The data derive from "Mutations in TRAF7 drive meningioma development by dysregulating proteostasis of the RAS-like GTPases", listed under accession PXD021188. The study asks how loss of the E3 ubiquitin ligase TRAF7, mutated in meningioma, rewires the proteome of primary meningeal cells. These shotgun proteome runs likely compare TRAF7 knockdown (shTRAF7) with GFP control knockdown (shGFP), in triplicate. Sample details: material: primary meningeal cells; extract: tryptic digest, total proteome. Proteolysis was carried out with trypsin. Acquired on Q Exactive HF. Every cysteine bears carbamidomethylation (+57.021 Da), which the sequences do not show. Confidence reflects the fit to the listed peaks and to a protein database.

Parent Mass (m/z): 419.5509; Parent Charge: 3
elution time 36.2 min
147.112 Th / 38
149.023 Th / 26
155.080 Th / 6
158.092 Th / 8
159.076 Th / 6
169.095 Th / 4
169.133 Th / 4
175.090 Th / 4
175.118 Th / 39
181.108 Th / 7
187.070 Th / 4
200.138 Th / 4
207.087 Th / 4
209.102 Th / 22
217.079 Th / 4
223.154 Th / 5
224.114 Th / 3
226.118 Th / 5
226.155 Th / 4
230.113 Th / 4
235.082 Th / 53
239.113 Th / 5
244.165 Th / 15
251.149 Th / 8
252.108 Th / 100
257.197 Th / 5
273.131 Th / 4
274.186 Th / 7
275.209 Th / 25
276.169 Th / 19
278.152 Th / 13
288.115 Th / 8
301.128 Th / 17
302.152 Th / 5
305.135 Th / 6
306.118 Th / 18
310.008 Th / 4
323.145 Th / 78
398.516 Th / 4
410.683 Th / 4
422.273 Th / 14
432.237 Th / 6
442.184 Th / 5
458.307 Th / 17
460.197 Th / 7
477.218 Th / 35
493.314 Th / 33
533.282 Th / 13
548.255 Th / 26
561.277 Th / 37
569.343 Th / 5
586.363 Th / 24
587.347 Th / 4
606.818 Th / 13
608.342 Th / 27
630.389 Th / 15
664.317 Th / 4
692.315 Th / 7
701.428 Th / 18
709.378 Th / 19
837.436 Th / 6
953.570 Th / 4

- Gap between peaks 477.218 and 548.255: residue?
  A residue mass of 71.037, that of alanine (A), matches the observed gap of 71.037.

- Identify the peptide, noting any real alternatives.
  NHAPGATDAFKK (near certain)

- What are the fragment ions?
  y1 at 147.112, PG internal at 155.080, DA-CO internal at 159.076, AP internal at 169.095, HA-CO internal at 181.108, DA internal at 187.070, HA internal at 209.102, TD internal at 217.079, a2 at 224.114, APG internal at 226.118, b5-H2O^2 at 230.113, b2-NH3 at 235.082, b5^2 at 239.113, b2 at 252.108, y2-H2O at 257.197, y2 at 275.209, FK internal at 276.169, ATD internal at 288.115, b3-H2O at 305.135, b3-NH3 at 306.118, b3 at 323.145, y3 at 422.273, b5-NH3 at 460.197, b5 at 477.218, y4 at 493.314, b6 at 548.255, y5 at 608.342, y6 at 709.378, y8 at 837.436

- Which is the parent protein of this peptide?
  DnaJ homolog subfamily B member 14 (DNAJB14, Q8TBM8), residues 140 to 151.